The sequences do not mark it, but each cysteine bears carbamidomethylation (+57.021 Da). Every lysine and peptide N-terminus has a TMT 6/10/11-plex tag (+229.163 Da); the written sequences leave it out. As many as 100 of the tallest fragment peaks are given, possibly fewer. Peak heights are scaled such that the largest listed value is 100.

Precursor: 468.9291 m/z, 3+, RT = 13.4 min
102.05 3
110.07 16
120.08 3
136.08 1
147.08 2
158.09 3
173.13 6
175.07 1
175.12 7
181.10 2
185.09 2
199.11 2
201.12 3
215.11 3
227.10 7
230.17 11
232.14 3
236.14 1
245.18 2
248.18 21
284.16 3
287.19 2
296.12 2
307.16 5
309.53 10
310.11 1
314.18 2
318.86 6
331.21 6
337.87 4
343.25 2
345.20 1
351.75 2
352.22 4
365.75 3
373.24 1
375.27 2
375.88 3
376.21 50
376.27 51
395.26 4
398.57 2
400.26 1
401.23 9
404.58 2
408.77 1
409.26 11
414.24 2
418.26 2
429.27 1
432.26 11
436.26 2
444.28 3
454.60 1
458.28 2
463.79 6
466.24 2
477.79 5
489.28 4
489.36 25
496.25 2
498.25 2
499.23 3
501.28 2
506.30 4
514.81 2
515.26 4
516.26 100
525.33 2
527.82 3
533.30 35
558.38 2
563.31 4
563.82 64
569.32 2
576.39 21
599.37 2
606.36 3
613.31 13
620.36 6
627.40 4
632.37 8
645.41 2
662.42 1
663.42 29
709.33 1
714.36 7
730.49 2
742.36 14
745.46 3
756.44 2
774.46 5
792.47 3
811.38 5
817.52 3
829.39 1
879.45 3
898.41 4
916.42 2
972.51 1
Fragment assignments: 376.27: y1 +K; 489.36: y2 +L; 245.18: y2(2+); 576.39: y3 +S; 663.42: y4 +S; 792.47: y5 +E; 287.19: b1 +G; 401.23: b2 +N; 516.26: b3 +D; 613.31: b4 +P; 742.36: b5 +E; 829.39: b6 +S; 916.42: b7 +S; 558.38: y3-H2O; 645.41: y4-H2O; 774.46: y5-H2O; 436.26: y6-H2O(2+); 498.25: b3-H2O; 499.23: b3-NH3; 811.38: b6-H2O; 898.41: b7-H2O; 373.24: a2; 714.36: a5; 147.08: int SS-CO; 173.13: int SL-CO; 175.07: int SS; 199.11: int PE-CO; 201.12: int SL; 227.10: int PE; 102.05: imm E; 230.17: tag ion
Best hit: GNDPESSLK
Estimated probability: 99%
Modified residues: only the fixed ones | Calculated mass: 1403.7662 Da | Share of listed intensity explained: 46% | Backbone bonds with an ion: 8 of 8 | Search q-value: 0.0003 | Organism: Chaetomium thermophilum | Observed mass: 1403.765 Da

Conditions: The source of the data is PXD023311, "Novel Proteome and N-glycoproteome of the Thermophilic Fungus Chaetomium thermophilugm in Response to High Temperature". Sample organism: Thermochaetoides thermophila. Experimental condition: strain: CGMCC 3.17990; material: mycelium; medium: CCM medium; time: 3 days growth; temperature: 30, 50 and 55 °C mixed in one TMT set; fraction: 7. Digestion of the proteins employed trypsin. Setup: Q Exactive Plus, HCD.